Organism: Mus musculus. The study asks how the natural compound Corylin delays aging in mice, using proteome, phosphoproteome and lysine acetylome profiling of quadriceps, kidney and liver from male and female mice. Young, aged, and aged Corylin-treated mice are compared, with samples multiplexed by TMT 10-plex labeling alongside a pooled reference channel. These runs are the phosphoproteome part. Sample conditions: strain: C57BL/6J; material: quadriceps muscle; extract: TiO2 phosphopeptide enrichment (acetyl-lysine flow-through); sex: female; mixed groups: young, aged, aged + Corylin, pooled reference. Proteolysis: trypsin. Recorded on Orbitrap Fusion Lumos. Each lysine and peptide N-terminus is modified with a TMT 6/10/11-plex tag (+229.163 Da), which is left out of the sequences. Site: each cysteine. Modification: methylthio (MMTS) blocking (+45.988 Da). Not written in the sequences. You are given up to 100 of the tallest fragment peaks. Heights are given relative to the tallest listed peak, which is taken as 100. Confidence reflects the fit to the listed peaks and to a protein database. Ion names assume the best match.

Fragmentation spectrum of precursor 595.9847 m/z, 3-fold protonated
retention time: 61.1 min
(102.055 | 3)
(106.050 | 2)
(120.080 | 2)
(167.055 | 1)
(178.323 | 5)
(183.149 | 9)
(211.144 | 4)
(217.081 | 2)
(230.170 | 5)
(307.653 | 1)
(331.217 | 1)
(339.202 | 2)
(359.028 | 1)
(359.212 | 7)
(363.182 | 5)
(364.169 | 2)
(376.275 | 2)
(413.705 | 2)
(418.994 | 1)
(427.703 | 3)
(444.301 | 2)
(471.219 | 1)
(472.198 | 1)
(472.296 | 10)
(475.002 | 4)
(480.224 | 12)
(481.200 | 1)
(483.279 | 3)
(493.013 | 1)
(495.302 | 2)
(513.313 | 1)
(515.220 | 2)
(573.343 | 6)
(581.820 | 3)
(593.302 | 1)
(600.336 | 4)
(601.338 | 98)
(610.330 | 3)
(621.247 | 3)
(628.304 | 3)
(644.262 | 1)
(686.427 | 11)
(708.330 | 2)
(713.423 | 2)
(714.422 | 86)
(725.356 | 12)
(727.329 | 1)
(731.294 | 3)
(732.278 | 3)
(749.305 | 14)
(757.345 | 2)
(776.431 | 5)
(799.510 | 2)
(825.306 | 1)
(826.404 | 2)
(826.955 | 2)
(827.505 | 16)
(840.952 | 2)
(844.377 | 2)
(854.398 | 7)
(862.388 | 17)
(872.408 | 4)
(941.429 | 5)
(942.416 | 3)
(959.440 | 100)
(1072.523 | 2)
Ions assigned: y1 at 106.050 | y5 at 621.247 | y6 at 749.305 | y7 at 862.388 | y8 at 959.440 | y8²⁺ at 480.224 | y9 at 1072.523 | y10²⁺ at 593.302 | b1 at 359.212 | b2 at 472.296 | b3 at 601.338 | b4 at 714.422 | b5 at 827.505 | b11²⁺ at 776.431 | b12²⁺ at 840.952 | y2-H2O at 217.081 | y6-H2O at 731.294 | y6-NH3 at 732.278 | y7-H2O at 844.377 | y8-H2O at 941.429 | y8-NH3 at 942.416 | y8-H2O²⁺ at 471.219 | a1 at 331.217 | a2 at 444.301 | a3 at 573.343 | a4 at 686.427 | a5 at 799.510 | int IP-CO at 183.149 | int IP at 211.144 | int PLQ at 339.202 | int PLQR at 495.302 | int QRDD at 515.220 | int PLQRD at 610.330 | int PLQRDD at 725.356 | imm E at 102.055 | whole tag at 230.170
Possible identities:
#1 EIEIIPLQRDDES, 0.99
Modified residues: only the fixed ones | Molecular formula: C74[13C]4H129N18[15N]O28 | Monoisotopic mass: 1784.9359 Da | Error: -2.0 ppm | Species: Mus musculus